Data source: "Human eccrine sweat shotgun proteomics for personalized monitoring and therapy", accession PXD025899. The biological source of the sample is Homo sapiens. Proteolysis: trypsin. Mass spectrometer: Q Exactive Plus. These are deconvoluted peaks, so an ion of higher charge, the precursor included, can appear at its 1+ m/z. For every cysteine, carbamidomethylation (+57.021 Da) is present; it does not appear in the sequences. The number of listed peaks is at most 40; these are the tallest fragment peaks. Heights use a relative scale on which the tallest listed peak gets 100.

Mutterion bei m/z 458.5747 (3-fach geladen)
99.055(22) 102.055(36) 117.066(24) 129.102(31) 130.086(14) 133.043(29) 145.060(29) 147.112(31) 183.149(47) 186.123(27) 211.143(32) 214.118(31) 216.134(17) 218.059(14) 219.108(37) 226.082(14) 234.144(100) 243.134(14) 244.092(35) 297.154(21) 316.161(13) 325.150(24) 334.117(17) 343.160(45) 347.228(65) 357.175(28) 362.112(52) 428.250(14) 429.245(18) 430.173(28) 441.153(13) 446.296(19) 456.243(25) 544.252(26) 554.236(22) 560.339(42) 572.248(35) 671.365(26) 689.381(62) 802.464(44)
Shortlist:
1) GSGCPLLENVISK [near certain, 99%]
Molecular formula: C58H100N16O20S | Monoisotopic mass: 1372.7021 Da | Mass error: +0.2 ppm | Share of listed intensity explained: 88% | Taxon: Homo sapiens | Measured neutral mass: 1372.702 Da | Order taken from the database: G1-S2, G3-C4, P5-L6
Assignments: 147.112 is y1+ | 234.144 is y2+ | 347.228 is y3+ | 446.296 is y4+ | 560.339 is y5+ | 689.381 is y6+ | 802.464 is y7+ | 145.060 is b2+ | 362.112 is b4+ | 572.248 is b6+ | 129.102 is y1-H2O+ | 130.086 is y1-NH3+ | 216.134 is y2-H2O+ | 671.365 is y6-H2O+ | 441.153 is b5-H2O+ | 554.236 is b6-H2O+ | 117.066 is a2+ | 334.117 is a4+ | 544.252 is a6+ | 183.149 is int PL-CO | 186.123 is int NV-CO | 211.143 is int PL | 214.118 is int NV | 218.059 is int GC | 226.082 is int EN-H2O | 243.134 is int LE | 244.092 is int EN | 325.150 is int ENV-H2O | 343.160 is int ENV | 357.175 is int LEN | 456.243 is int LENV | 102.055 is E immonium | 133.043 is C(cam) immonium